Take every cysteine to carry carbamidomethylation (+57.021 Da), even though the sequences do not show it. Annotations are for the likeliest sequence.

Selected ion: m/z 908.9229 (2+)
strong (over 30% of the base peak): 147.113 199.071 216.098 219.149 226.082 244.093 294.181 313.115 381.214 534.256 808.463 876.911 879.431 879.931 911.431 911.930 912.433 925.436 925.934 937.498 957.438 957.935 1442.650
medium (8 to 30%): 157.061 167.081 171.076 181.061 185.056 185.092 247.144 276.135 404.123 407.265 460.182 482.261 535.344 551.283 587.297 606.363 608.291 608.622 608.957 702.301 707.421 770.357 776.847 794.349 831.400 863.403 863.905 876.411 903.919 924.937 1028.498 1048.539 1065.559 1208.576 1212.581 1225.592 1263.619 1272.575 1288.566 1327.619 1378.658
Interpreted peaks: {"y1 +K": 147.113, "y2 +F": 294.181, "y3 +I": 407.265, "y5 +AQ": 606.363, "y7 +TT": 808.463, "y8 +E": 937.498, "y9 +Q": 1065.559, "y11 +DM[+15.9949]": 1327.619, "y12 +D": 1442.650, "b2 +VF": 247.144, "y9-NH3": 1048.539, "y11-CH4SO": 1263.619, "y12-CH4SO": 1378.658, "y13-H2O(2+)": 776.847, "a2": 219.149}
Putative IDs:
- VFQDDM[+15.9949]QETTAQIFK [99%]
Modifications: oxidation on M6; Calculated mass: 1815.8349 Da; Precursor error: -2.0 ppm; Backbone bonds with an ion: 10 of 14; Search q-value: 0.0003; From protein: Multimerin-1 (Mmrn1, B2RPV6); Protein positions: 381-395; Observed mass: 1815.831 Da

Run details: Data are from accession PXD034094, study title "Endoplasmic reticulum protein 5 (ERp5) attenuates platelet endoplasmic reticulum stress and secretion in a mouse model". Sample origin: Mus musculus. Recorded for this sample: genotype: wild type; material: platelet releasate; treatment: thrombin 0.5 U/ml; time: 5 min; sex: male. The proteins underwent trypsin digestion. The spectra come from Q Exactive HF, and fragmentation was by HCD.